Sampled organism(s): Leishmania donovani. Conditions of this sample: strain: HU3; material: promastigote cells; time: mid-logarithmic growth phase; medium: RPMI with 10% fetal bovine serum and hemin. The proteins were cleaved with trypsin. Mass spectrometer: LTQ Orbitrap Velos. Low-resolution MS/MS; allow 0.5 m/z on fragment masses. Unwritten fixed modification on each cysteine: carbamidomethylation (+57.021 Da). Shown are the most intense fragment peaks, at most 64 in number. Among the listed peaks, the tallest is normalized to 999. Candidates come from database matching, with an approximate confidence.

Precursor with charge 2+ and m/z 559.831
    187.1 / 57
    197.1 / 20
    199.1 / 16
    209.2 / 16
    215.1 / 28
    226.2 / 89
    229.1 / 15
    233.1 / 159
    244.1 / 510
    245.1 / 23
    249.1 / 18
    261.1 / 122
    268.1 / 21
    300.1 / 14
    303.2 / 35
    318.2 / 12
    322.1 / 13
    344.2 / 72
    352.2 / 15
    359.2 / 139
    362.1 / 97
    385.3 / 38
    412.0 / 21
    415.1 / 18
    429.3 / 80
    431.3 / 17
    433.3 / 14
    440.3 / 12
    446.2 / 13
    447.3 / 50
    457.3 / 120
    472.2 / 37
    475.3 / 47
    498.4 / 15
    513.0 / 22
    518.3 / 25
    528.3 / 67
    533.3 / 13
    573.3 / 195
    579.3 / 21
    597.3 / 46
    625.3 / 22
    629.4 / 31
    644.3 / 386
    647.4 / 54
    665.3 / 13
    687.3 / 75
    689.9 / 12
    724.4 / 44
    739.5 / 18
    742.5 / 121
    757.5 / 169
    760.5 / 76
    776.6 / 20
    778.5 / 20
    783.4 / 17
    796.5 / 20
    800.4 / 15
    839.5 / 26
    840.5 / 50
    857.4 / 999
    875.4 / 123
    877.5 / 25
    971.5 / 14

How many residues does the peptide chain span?
Residue count: 10.

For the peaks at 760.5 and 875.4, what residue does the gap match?
The spacing comes out at 114.9. That corresponds to aspartate (D), residue mass 115.0.

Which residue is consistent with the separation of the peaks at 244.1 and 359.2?
The gap amounts to 115.1; the matching residue is aspartate (D) at residue mass 115.0.

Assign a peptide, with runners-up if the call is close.
LFTIATLDPK
Conf.: firm, 99%
Alternatives: none close

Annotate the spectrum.
- 244.1: y(2)
- 359.2: y(3)
- 472.2: y(4)
- 573.3: y(5)
- 644.3: y(6)
- 757.5: y(7)
- 261.1: b(2)
- 362.1: b(3)
- 475.3: b(4)
- 647.4: b(6)
- 760.5: b(7)
- 875.4: b(8)
- 226.2: y(2)-H2O
- 840.5: y(8)-H2O
- 344.2: b(3)-H2O
- 457.3: b(4)-H2O
- 528.3: b(5)-H2O
- 629.4: b(6)-H2O
- 742.5: b(7)-H2O
- 857.4: b(8)-H2O
- 233.1: a(2)
- 447.3: a(4)
- 518.3: a(5)

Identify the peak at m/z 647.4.
Identity of m/z 647.4: b(6) - the first 6 residues (LFTIAT), charge 1+.

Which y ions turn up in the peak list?
y2, y3, y4, y5, y6 and y7.

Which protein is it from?
Nucleolar RNA-binding protein, putative (LdCL_070016200, A0A3S5H611), residues 50 to 59 (other genes whose proteins hold it: 3).

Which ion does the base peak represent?
The ion observed at m/z 857.4 is b(8)-H2O. It represents the first 8 residues (LFTIATLD), charge 1+ after loss of water.